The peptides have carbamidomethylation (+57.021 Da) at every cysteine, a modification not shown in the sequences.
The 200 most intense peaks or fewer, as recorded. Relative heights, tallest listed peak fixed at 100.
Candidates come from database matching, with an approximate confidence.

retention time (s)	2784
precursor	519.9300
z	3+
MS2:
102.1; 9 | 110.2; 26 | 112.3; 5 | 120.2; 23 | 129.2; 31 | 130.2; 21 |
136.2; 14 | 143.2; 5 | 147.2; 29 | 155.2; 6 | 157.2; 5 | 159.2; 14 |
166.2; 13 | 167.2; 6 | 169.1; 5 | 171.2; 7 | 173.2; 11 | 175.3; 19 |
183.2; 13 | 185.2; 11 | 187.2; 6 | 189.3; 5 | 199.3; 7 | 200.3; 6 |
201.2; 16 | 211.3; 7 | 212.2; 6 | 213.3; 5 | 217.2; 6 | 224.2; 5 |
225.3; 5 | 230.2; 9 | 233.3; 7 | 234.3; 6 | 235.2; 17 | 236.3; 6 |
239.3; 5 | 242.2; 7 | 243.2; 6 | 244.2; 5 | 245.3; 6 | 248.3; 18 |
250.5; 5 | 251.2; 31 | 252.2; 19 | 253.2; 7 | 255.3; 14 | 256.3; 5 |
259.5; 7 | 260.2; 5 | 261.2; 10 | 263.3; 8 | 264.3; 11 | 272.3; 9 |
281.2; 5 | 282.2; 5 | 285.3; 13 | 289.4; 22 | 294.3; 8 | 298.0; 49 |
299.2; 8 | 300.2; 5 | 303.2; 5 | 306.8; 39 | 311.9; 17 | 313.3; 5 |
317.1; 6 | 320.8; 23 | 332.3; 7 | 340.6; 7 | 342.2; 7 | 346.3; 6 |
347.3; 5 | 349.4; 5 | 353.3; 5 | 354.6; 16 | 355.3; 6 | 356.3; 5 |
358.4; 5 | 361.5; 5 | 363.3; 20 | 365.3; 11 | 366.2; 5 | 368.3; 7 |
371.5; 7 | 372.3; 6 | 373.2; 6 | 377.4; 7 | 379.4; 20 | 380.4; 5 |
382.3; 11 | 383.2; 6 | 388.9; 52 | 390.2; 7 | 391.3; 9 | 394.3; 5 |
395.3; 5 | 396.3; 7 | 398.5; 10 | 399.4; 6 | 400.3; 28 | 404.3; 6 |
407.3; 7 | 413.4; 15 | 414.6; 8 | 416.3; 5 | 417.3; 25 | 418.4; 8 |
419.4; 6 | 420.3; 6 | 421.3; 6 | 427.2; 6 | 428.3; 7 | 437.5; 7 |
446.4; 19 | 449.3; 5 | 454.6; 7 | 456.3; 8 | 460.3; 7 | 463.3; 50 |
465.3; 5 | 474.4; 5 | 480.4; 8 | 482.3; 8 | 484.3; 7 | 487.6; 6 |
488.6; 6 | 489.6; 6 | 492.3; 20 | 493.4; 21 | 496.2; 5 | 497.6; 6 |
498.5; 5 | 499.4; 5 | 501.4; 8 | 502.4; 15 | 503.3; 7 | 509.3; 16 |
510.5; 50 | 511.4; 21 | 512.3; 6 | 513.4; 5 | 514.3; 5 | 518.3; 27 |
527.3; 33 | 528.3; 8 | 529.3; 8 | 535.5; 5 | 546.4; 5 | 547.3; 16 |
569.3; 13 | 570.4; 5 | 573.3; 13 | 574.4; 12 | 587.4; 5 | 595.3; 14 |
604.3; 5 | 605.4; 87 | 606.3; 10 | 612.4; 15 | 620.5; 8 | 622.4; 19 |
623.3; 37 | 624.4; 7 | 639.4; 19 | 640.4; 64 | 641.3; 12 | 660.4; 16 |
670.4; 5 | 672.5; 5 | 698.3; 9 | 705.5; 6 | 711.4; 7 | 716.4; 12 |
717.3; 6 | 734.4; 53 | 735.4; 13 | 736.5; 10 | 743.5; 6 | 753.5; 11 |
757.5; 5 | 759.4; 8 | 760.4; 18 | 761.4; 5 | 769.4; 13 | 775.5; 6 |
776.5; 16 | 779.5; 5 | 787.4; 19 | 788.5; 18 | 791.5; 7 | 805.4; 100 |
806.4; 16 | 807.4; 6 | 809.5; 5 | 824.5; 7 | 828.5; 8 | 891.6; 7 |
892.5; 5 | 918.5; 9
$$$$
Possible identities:
1. QFHNIIAESTQNR (secure)
PTMs: none
Chemical formula: C66H104N22O22
Calculated monoisotopic mass: 1556.7696 Da
Precursor error: -0.9 ppm
Cleavages seen: 8 of 12
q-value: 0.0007
Interpreted peaks: 110.2 -> imm H, 120.2 -> imm F, 175.3 -> y(1), 264.3 -> b(4)(2+), 320.8 -> b(5)(2+), 400.3 -> y(3)-17, 417.3 -> y(3), 418.4 -> y(3) M+1, 509.3 -> b(4)-18, 527.3 -> b(4), 528.3 -> b(4) M+1, 573.3 -> y(10)(2+), 605.4 -> y(5), 606.3 -> y(5) M+1, 622.4 -> b(5)-18, 623.3 -> b(5)-17, 624.4 -> b(5)-17 M+1, 640.4 -> b(5), 641.3 -> b(5) M+1, 734.4 -> y(6), 735.4 -> y(6) M+1, 753.5 -> b(6), 805.4 -> y(7), 806.4 -> y(7) M+1, 824.5 -> b(7), 918.5 -> y(8)

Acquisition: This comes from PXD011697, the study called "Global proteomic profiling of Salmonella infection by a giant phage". Experimental condition: organism: Salmonella enterica serovar Typhimurium; material: cells; medium: M9CA medium with glucose. Digestion protease: trypsin. These spectra were measured on Orbitrap Fusion Lumos. Fragments were measured at unit resolution, so match them within 0.5 m/z.